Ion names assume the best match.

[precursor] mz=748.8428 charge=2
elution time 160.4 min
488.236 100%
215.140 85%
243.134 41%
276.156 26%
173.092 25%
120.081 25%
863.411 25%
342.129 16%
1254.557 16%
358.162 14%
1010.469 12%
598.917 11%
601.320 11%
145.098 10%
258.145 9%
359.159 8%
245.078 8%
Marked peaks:
- 488.236: y4
- 215.140: a2
- 243.134: b2
- 276.156: y2
- 120.081: immonium F
- 863.411: y7
- 342.129: internal PDE
- 1254.557: y10
- 358.162: b3
- 601.320: y5
- 258.145: y2-H2O
- 245.078: internal ED
Candidate: LEDEFDFLPDEK, probability 99%
Modifications: none
Theoretical neutral mass: 1495.6719 Da
Error: -0.5 ppm
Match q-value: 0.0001
Order taken from the database: L1-E2, E4-F5, D6-F7, P9-D10, E11-K12

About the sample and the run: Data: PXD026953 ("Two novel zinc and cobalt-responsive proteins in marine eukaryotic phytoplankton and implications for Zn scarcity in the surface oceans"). Sample conditions: organism: Thalassiosira pseudonana; strain: CCMP1335; material: whole cells; treatment: zinc added (no cobalt); time: log phase; medium: EDTA-buffered trace metal seawater medium. The peptides come from proteins digested with trypsin. MS used: Q Exactive.